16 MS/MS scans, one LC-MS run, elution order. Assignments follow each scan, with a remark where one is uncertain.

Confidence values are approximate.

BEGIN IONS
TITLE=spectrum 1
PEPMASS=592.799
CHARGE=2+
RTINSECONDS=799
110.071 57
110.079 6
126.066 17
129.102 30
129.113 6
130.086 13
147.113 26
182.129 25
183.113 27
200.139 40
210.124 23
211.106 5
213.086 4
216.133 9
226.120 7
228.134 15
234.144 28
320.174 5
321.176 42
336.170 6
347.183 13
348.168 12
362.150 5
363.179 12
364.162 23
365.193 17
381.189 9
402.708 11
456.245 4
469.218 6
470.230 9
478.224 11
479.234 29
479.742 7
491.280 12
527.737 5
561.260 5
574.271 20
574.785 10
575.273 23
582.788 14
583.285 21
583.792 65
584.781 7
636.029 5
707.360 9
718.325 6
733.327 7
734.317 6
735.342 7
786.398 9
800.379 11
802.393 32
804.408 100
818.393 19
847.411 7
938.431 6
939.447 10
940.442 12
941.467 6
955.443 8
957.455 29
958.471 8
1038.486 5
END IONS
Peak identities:
Imm-H	110.071
y1-H2O	129.102
y1-NH3	130.086
y1	147.113
a2	200.139
b2-H2O	210.124
b2-NH3	211.106
internal PD	213.086
y2-H2O	216.133
b2	228.134
y2	234.144
y3	321.176
b3-H2O	363.179
b3-NH3	364.162
b3	381.189
y8 2+	402.708
y9-H2O 2+	470.230
y9 2+	479.234
y5	491.280
precursor-H2O 2+	583.792
y7	707.360
b7-H2O	733.327
b7-NH3	734.317
y8-H2O	786.398
y8	804.408
y9-H2O	939.447
y9-NH3	940.442
y9	957.455
b10	1038.486
Interpretation: QVH[Oxidation]PDTGISSK
Estimated probability: 75%
Measured neutral mass: 1183.583 Da

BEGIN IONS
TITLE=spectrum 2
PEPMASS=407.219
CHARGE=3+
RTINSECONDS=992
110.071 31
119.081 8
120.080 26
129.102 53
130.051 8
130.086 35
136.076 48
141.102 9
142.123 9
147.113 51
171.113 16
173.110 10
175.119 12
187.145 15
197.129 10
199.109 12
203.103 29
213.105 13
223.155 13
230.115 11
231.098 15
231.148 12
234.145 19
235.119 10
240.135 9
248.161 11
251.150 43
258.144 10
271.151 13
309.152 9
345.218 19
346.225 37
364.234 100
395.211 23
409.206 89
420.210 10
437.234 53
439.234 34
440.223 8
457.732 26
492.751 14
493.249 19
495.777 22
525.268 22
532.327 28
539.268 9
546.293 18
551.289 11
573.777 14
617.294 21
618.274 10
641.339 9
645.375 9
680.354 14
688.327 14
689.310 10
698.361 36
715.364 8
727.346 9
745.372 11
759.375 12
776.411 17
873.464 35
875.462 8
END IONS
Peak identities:
Imm-H	110.071
y1-H2O	129.102
y1-NH3	130.086
y1	147.113
a2	223.155
b4 2+	231.148
y2	234.145
internal PAA	240.135
b2	251.150
y6 2+	309.152
b3-H2O	346.225
b3	364.234
y4	420.210
b5	532.327
y6	617.294
y7	688.327
y8	759.375
Interpretation: HLIPAANT[Dehydrated]GESK
Estimated probability: 85%
Modifications: dehydration on T8
Measured neutral mass: 1218.635 Da

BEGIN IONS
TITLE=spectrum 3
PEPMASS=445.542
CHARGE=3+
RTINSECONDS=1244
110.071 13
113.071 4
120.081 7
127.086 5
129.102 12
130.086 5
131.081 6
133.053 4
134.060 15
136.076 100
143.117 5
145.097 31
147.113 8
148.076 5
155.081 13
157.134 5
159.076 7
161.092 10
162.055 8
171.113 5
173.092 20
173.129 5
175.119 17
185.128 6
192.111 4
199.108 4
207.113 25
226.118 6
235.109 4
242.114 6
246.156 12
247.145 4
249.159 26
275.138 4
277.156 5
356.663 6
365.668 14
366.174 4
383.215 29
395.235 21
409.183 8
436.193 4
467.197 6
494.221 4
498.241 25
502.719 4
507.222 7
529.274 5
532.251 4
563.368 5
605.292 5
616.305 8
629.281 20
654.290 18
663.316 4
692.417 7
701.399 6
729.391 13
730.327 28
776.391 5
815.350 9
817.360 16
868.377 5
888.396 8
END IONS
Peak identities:
Imm-H	110.071
Imm-Y	136.076
y1	175.119
y3 2+	192.111
internal AST[Dehydrated]	242.114
y2	246.156
a2	249.159
b2	277.156
y3	383.215
y9 2+	494.221
y4	498.241
y7	815.350
y8-H2O	868.377
Interpretation: YLATAST[Dehydrated]M[Oxidation]DHAR
Estimated probability: 50%
Next best: YLATAS[Dehydrated]TM[Oxidation]DHAR (prob. 30%); YLAT[Dehydrated]ASTM[Oxidation]DHAR (prob. 10%)
Measured neutral mass: 1333.604 Da

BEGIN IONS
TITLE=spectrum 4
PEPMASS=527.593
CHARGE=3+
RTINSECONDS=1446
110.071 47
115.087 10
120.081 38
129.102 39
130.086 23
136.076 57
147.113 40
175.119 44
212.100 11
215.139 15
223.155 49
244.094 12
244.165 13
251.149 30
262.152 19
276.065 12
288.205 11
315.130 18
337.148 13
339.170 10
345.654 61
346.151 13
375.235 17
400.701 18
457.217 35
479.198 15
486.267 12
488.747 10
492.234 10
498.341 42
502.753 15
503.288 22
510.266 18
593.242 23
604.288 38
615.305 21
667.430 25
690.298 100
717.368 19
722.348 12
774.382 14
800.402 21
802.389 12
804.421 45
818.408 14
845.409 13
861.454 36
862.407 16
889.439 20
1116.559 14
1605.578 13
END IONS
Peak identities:
Imm-F	120.081
y1	175.119
y6 2+	345.654
b7-H2O 2+	400.701
b4	457.217
y4	479.198
y5	593.242
b5	604.288
y6	690.298
b6	717.368
b7-H2O	800.402
b7	818.408
a8	861.454
b8	889.439
Interpretation: RGNEFLTAPNGSC[Carbamidomethyl]R with an M+2 precursor
Estimated probability: 90%
Modifications: carbamidomethylation on C13
Source protein: A-kinase anchor protein SPHKAP (Sphkap, Q6NSW3)
Position in protein: 949-962
Measured neutral mass: 1579.757 Da (M+2 peak)

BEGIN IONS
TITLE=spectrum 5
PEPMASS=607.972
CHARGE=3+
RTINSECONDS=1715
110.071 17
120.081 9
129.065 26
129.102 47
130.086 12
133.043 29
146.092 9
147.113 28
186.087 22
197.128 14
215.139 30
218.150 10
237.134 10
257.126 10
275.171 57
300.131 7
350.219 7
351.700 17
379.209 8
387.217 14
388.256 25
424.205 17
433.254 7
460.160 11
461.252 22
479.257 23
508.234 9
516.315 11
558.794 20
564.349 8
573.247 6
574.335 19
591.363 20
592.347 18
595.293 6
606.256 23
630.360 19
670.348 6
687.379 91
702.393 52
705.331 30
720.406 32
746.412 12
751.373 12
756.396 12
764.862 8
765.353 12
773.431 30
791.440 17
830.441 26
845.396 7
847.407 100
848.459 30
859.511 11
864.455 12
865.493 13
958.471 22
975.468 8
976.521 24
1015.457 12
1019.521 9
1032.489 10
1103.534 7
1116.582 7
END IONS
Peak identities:
y1-H2O	129.102
y1-NH3	130.086
Imm-C(cam)	133.043
y1	147.113
y9 2+	558.794
b5	606.256
b6	705.331
y6	746.412
y7	859.511
y8	1019.521
y9	1116.582
Interpretation: NRYGDVPC[Carbamidomethyl]LDQTRVK with an M+1 precursor
Estimated probability: 90%
Modifications: carbamidomethylation on C8
Measured neutral mass: 1820.894 Da (M+1 peak)

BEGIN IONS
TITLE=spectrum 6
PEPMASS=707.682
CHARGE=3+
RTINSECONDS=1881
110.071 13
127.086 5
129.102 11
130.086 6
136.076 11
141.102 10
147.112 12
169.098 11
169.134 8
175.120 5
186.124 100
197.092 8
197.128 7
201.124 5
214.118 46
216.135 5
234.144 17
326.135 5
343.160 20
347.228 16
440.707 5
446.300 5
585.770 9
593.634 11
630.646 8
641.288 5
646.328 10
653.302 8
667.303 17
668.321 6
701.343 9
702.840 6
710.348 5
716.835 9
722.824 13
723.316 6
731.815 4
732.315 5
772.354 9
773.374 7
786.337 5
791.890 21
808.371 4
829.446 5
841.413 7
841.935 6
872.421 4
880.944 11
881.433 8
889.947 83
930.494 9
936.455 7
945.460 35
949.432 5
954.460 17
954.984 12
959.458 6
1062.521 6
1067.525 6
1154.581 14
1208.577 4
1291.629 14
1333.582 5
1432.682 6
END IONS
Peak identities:
Imm-H	110.071
y1-H2O	129.102
y1-NH3	130.086
Imm-Y	136.076
y1	147.112
internal PV-CO	169.134
a2	186.124
b2-NH3	197.092
internal PV	197.128
internal LS	201.124
b2	214.118
y2-H2O	216.135
y2	234.144
b3-NH3	326.135
b3	343.160
y3	347.228
y4	446.300
y15 3+	593.634
y11 2+	646.328
y12-H2O 2+	701.343
y12 2+	710.348
y13 2+	791.890
y7	829.446
y14 2+	841.413
y15-H2O 2+	880.944
y15-NH3 2+	881.433
y15 2+	889.947
y8	930.494
y16-H2O 2+	945.460
y16 2+	954.460
y10	1154.581
y11	1291.629
Interpretation: NVEPVYQHSHTGYYVLSK
Estimated probability: 99%
Modifications: none
Source protein: A-type potassium channel modulatory protein DPP6 (Dpp6, Q9Z218)
Position in protein: 145-162
Measured neutral mass: 2120.024 Da

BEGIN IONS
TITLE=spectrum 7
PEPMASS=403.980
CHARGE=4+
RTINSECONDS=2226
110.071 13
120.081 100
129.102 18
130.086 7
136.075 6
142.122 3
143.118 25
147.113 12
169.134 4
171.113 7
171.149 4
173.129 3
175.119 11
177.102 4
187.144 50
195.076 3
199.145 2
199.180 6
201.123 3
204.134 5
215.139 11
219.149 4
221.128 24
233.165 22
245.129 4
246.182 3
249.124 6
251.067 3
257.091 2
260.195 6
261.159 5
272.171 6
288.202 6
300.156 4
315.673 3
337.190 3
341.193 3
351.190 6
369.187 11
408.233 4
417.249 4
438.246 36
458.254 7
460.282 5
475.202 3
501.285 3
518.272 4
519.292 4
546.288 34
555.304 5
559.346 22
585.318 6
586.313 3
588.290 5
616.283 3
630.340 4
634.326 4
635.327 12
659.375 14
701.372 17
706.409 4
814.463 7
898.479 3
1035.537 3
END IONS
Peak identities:
Imm-H	110.071
Imm-F	120.081
y1	175.119
a2	187.144
b2	215.139
internal IF-CO	233.165
internal FP	245.129
internal IF	261.159
y2	272.171
y3	341.193
y4	438.246
b8 2+	458.254
internal HHEA	475.202
y9 2+	518.272
y5	585.318
y8	898.479
y9	1035.537
Interpretation: TIIIHHEAIFPS[Dehydrated]PR
Estimated probability: 90%
Modifications: dehydration on S12
Measured neutral mass: 1611.891 Da

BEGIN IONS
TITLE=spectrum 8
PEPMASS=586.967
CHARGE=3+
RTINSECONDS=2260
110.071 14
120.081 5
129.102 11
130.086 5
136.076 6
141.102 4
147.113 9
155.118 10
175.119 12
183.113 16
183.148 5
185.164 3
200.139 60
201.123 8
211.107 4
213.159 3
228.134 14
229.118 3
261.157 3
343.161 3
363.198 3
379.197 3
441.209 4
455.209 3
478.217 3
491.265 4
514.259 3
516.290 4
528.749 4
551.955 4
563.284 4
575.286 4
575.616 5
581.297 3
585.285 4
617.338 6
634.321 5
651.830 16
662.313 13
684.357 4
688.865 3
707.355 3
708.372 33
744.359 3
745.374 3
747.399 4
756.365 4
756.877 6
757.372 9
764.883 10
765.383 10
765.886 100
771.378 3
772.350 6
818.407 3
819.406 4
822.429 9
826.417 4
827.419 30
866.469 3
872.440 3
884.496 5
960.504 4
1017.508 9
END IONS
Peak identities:
Imm-H	110.071
Imm-F	120.081
y1-H2O	129.102
y1-NH3	130.086
Imm-Y	136.076
y1	147.113
b6 2+	455.209
y4	491.265
b7 2+	528.749
precursor-NH3 3+	581.297
b8 2+	585.285
b10 2+	684.357
a5	744.359
b5	772.350
Interpretation: YREWHHFLVVNMK
Estimated probability: 80%
Measured neutral mass: 1757.879 Da

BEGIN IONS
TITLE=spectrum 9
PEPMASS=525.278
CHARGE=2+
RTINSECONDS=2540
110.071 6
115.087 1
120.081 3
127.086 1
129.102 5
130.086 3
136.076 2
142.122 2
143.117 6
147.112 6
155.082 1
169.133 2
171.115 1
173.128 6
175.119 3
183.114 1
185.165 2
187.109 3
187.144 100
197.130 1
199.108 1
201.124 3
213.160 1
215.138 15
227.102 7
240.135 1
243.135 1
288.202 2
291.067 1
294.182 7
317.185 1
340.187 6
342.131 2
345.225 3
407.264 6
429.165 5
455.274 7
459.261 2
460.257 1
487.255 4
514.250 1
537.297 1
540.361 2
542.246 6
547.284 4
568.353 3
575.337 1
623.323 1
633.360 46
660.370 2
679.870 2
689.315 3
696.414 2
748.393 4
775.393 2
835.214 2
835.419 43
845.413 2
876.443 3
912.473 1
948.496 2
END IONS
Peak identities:
Imm-F	120.081
y1-H2O	129.102
y1-NH3	130.086
y1	147.112
internal LS-CO	173.128
internal LS-H2O	183.114
a2	187.144
b2-H2O	197.130
internal PE-CO	199.108
internal LS	201.124
b2	215.138
internal PE	227.102
internal EL	243.135
y2	294.182
y5 2+	317.185
internal PEL	340.187
internal DPE	342.131
y3	407.264
internal PELF	487.255
b5	514.250
y5	633.360
y6	748.393
y7	835.419
y8	948.496
Interpretation: TLSDPELFK
Estimated probability: 99%
Modifications: none
Source protein: Aspartate aminotransferase, cytoplasmic (Got1, P05201)
Position in protein: 310-318
Measured neutral mass: 1048.541 Da

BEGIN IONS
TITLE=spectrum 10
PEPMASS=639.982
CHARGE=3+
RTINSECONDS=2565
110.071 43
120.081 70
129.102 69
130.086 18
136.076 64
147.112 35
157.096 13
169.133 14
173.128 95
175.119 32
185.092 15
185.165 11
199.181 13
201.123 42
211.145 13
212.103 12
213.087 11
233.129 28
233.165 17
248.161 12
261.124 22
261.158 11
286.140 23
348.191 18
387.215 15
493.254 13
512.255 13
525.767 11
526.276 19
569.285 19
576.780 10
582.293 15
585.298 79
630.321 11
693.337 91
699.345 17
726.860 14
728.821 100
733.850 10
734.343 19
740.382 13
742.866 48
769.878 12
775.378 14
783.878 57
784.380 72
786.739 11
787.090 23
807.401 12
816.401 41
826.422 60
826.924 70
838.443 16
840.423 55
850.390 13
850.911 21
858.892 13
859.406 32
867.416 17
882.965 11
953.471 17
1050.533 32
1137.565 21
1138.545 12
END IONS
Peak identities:
Imm-F	120.081
y1	175.119
b3	286.140
y6 2+	387.215
y8 2+	493.254
y10-NH3 2+	576.780
y10 2+	585.298
y12 2+	693.337
y13-NH3 2+	734.343
y13 2+	742.866
b15 2+	807.401
y14 2+	816.401
Interpretation: GDIFVSEPSPDLEARER with an M+1 precursor
Estimated probability: 99%
Modifications: none
Source protein: Tectonin beta-propeller repeat-containing protein 1 (Tecpr1, Q80VP0)
Position in protein: 743-759
Measured neutral mass: 1916.924 Da (M+1 peak)

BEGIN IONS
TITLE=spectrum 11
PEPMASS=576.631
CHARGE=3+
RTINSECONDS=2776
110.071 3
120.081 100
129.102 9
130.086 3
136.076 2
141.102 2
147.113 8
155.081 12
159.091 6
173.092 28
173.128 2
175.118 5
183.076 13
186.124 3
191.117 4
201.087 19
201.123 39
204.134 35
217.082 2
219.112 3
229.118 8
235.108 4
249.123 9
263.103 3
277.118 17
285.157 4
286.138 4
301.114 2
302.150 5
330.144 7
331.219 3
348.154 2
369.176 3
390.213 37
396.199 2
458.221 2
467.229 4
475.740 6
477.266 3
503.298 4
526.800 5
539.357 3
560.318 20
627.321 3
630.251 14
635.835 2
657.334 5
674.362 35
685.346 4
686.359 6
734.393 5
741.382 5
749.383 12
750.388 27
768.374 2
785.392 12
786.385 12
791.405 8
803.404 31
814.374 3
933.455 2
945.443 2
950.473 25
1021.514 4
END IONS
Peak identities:
Imm-H	110.071
Imm-W	159.091
y1	175.118
a2	201.123
b2	229.118
b3	286.138
y2	331.219
b5	458.221
y8 2+	477.266
y9 2+	526.800
y10-NH3 2+	627.321
y10 2+	635.835
y11 2+	686.359
y13 2+	750.388
Interpretation: DLGATW[Dioxidation]VVLGHSERR
Estimated probability: 75%
Measured neutral mass: 1726.871 Da

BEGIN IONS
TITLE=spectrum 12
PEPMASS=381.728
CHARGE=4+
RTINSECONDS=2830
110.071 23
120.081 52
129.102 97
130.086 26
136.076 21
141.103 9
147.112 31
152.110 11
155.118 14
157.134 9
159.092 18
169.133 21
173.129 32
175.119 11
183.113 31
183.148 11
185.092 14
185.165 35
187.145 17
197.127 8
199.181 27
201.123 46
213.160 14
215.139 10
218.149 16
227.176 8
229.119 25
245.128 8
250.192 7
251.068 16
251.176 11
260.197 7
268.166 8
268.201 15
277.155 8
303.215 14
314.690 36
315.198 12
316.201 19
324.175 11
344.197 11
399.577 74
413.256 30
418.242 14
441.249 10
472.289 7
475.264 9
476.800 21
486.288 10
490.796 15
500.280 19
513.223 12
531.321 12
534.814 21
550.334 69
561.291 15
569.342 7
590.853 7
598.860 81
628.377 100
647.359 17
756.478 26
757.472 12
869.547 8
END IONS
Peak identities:
Imm-F	120.081
y1-H2O	129.102
y1-NH3	130.086
y1	147.112
y2 2+	152.110
internal T[Dehydrated]I-CO	169.133
a2	185.165
internal T[Dehydrated]I	197.127
internal LD-CO	201.123
b2	213.160
internal LD	229.119
internal PF	245.128
y2	303.215
y5 2+	314.690
internal FT[Dehydrated]I	344.197
y10 3+	399.577
y3	418.242
internal PFT[Dehydrated]I	441.249
internal FT[Dehydrated]IK	472.289
y8 2+	476.800
y4	531.321
y9 2+	550.334
internal PFT[Dehydrated]IK	569.342
y10 2+	598.860
y5	628.377
y6	756.478
y7	869.547
Interpretation: VLDPFT[Dehydrated]IKPLDRK
Estimated probability: 90%
Modifications: dehydration on T6
Measured neutral mass: 1522.883 Da

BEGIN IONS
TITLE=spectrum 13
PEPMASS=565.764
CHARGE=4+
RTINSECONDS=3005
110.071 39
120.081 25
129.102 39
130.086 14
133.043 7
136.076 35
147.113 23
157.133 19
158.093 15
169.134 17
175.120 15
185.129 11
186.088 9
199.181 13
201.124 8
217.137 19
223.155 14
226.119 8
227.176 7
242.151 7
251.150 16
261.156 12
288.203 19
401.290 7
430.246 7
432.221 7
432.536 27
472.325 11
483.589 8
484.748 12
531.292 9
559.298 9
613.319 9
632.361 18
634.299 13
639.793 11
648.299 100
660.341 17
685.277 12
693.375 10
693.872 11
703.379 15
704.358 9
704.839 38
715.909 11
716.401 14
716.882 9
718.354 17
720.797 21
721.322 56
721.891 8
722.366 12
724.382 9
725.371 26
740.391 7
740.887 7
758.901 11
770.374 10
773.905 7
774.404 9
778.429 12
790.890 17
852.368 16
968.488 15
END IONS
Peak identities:
Imm-H	110.071
y1-NH3	158.093
y1	175.120
y3	432.221
b11 3+	432.536
y4	531.292
y5	634.299
b11-NH3 2+	639.793
b11 2+	648.299
b12 2+	704.839
y6	721.322
b13 2+	770.374
y7	852.368
Interpretation: RIDDGHRLCNDLMSCVQER
Estimated probability: 90%
Modifications: none
Source protein: Protein kinase C and casein kinase substrate in neurons protein 1 (Pacsin1, Q61644)
Position in protein: 28-46
Measured neutral mass: 2259.027 Da

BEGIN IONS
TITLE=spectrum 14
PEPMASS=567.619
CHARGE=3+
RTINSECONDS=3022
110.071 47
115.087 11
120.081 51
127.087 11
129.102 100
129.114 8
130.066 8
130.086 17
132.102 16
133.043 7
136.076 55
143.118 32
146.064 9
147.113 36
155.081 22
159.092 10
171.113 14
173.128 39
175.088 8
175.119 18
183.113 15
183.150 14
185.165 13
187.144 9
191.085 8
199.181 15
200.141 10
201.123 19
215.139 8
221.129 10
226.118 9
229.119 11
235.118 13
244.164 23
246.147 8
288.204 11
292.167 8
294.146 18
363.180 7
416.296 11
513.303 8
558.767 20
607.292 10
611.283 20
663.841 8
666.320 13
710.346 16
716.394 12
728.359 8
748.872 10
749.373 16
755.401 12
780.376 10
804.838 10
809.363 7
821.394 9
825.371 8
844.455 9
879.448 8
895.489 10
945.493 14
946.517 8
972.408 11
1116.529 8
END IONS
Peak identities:
Imm-H	110.071
y1	132.102
Imm-Y	136.076
Imm-W	159.092
y2-NH3	229.119
y2	246.147
b2	292.167
internal PHQ	363.180
b8 2+	558.767
b9 2+	607.292
b10 2+	663.841
b11 2+	728.359
internal PYW[Oxidation]PHQ	825.371
b8	1116.529
Interpretation: KYPYW[Oxidation]PHQPIENL
Estimated probability: 30%
Next best: KYPYWPH[Oxidation]QPIENL (prob. 20%); KYPYWP[Oxidation]HQPIENL (prob. 15%); KYP[Oxidation]YWPHQPIENL (prob. 10%)
Measured neutral mass: 1699.835 Da

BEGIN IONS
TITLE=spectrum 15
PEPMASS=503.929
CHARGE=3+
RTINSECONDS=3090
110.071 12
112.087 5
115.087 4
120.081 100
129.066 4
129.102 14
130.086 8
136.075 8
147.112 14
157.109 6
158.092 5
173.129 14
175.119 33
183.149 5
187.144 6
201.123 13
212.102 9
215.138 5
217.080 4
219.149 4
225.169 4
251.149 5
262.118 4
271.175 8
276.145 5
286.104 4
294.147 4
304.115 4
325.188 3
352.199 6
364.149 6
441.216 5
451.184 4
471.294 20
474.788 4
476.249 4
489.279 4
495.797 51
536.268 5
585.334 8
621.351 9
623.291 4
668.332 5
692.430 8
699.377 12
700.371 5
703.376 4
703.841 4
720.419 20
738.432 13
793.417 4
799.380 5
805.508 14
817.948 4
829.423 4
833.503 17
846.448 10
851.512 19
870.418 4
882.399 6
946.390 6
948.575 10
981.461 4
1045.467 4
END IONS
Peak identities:
Imm-F	120.081
y1-H2O	129.102
y1-NH3	130.086
y1	147.112
a2	173.129
b2	201.123
internal SSE-H2O	286.104
internal SSE	304.115
internal PNI	325.188
internal SEF	364.149
internal SSEF	451.184
y4	471.294
y5	585.334
y6	699.377
y7-NH3	829.423
y7	846.448
Interpretation: LSSEFVFNNPNIK with an M+1 precursor
Estimated probability: 99%
Modifications: none
Measured neutral mass: 1508.765 Da (M+1 peak)

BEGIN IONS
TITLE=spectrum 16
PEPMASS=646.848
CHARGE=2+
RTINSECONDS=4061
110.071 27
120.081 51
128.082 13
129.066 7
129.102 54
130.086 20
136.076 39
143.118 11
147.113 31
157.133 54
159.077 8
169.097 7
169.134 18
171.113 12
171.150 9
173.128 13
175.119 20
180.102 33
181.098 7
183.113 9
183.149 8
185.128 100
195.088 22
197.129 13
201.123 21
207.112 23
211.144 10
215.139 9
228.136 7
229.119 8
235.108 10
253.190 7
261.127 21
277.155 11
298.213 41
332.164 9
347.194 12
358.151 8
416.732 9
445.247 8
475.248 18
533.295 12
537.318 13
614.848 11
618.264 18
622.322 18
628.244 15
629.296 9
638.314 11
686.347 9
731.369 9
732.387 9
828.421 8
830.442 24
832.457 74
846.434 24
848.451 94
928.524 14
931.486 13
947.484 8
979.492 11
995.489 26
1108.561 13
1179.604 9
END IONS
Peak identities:
Imm-F	120.081
y1-H2O	129.102
y1-NH3	130.086
y1	147.113
a2	157.133
b2	185.128
internal LM[Oxidation]	261.127
b3	298.213
internal ALM[Oxidation]	332.164
y3	347.194
b4	445.247
y4	475.248
precursor-CH4SO 2+	614.848
y5	622.322
y7-H2O	830.442
y7	848.451
y8-CH4SO	931.486
y8	995.489
y9	1108.561
y10	1179.604
Interpretation: IALM[Oxidation]P[Oxidation]LFQAEK
Estimated probability: 70%
Measured neutral mass: 1291.681 Da

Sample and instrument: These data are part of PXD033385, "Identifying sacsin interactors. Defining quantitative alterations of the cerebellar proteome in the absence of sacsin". Species in the dataset: Homo sapiens and Mus musculus. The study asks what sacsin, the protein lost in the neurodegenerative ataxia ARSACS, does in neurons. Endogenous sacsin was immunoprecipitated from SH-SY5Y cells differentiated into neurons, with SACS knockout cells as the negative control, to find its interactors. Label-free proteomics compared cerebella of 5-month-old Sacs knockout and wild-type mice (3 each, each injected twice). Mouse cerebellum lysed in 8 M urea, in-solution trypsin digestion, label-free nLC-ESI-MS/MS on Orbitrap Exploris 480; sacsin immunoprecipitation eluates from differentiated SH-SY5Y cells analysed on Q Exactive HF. Conditions of this sample: strain: C57BL/6; material: cerebellum; genotype: Sacs knockout; extract: whole tissue lysate (8 M urea); method: Orbitrap Exploris 480. Proteins were proteolysed with trypsin. Precursors were fragmented using HCD.